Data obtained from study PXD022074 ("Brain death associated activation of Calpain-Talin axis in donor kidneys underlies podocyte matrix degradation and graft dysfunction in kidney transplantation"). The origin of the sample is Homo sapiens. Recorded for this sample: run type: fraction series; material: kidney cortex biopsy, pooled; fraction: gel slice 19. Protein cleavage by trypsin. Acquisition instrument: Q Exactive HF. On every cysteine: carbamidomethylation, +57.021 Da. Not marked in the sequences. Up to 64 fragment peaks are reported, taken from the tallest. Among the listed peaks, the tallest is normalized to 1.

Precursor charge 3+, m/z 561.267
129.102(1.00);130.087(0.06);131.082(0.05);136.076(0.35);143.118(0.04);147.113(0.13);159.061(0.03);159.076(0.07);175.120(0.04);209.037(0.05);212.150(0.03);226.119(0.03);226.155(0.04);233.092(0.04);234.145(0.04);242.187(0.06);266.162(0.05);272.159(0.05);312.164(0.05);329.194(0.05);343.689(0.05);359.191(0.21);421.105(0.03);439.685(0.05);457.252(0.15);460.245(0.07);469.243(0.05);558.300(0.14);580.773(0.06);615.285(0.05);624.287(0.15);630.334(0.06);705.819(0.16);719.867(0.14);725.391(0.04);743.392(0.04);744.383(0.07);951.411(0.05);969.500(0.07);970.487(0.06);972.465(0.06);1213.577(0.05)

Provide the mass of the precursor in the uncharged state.
Computed: 1680.779 Da. Method: (m/z − 1.00728) × 3.

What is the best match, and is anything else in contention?
TGIYSSTSCHKTPDK
How sure: 0.99

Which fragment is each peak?
y1 at 147.113 | y3 at 359.191 | y4 at 460.245 | y6 at 725.391 | y8 at 972.465 | y10²⁺ at 580.773 | y11²⁺ at 624.287 | y12²⁺ at 705.819 | b2 at 159.076 | b3 at 272.159 | y1-H2O at 129.102 | y1-NH3 at 130.087 | y11-H2O²⁺ at 615.285 | a2 at 131.082 | immonium Y at 136.076